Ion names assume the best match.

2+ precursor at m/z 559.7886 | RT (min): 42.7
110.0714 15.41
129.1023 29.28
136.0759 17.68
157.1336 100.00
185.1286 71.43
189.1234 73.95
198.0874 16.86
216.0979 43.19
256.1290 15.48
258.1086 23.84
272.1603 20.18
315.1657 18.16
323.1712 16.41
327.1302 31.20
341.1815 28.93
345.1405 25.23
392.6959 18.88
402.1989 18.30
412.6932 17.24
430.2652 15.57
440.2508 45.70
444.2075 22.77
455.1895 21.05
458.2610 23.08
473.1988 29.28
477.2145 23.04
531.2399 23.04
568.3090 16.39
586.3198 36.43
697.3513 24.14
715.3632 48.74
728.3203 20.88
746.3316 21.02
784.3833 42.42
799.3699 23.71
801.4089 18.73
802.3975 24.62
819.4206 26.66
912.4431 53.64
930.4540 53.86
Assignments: {"189.1234": "y2+ +VA", "185.1286": "b2+ +AL", "272.1603": "b3+ +S", "458.2610": "b5+ +SV", "586.3198": "b6+ +Q", "715.3632": "b7+ +E", "802.3975": "b8+ +S", "930.4540": "b9+ +Q", "341.1815": "b4-H2O+", "440.2508": "b5-H2O+", "568.3090": "b6-H2O+", "697.3513": "b7-H2O+", "784.3833": "b8-H2O+", "912.4431": "b9-H2O+", "157.1336": "a2+", "430.2652": "a5+", "198.0874": "int. SQ-H2O", "216.0979": "int. SQ", "258.1086": "int. QE", "315.1657": "int. SVQ", "327.1302": "int. QES-H2O", "345.1405": "int. QES", "402.1989": "int. SSVQ", "444.2075": "int. SVQE", "473.1988": "int. QESQ"}
Candidate: ALSSVQESQVA
Reliability: very high
Elemental formula: C46H79N13O19 | Calculated monoisotopic mass: 1117.5615 Da | Backbone bonds with an ion: 7 of 10 | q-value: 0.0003

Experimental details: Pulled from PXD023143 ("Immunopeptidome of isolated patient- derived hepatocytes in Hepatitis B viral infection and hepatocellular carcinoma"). The sample material stems from Homo sapiens. Sample details: extract: HLA-I bound peptides (immunoprecipitation). Keep in mind that nobody digested this sample with a protease before measuring it. Peptides were fragmented with HCD and the spectra were recorded on Orbitrap Fusion Lumos.